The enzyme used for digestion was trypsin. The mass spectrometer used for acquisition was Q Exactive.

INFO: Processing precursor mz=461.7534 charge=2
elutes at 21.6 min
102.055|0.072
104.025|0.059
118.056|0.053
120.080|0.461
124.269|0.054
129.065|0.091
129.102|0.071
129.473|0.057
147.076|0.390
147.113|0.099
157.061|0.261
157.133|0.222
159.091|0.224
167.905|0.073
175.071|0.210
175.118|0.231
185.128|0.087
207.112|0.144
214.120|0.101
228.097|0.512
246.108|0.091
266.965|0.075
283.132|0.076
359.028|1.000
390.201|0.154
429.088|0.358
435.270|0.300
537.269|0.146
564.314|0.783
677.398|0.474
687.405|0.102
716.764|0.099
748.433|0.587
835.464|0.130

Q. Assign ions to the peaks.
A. E immonium = 102.055; F immonium = 120.080; a2+ = 147.076; b2-H2O+ = 157.061; int AI-CO = 157.133; b2+ = 175.071; y1+ = 175.118; int AI = 185.128; b3-H2O+ = 228.097; b3+ = 246.108; int IEF = 390.201; y3+ = 435.270; y4+ = 564.314; y5+ = 677.398; y6+ = 748.433; y7+ = 835.464

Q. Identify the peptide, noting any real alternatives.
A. SSAIEFLR 0.99

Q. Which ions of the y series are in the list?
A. y1, y3, y4, y5, y6 and y7.

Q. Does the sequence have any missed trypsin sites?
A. None.